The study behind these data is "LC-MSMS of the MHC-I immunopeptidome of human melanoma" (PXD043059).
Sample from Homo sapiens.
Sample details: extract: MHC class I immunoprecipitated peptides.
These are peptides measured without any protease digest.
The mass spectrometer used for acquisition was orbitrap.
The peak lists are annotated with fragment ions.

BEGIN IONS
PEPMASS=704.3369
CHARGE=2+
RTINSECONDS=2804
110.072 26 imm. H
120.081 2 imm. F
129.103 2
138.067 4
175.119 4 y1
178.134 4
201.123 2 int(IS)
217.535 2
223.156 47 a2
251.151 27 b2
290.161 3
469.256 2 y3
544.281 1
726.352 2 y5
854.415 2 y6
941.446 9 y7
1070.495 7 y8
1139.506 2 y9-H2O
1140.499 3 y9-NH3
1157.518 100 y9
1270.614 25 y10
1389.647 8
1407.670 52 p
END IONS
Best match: HISESQQEFFR 0.99
Calculated mass: 1406.6579 Da | Matched intensity: 93% | Cleavages seen: 8 of 10 | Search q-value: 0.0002 | Protein's organism: Homo sapiens | Neutral mass: 1406.659 Da | Residues whose order the peaks leave open: Q7-E8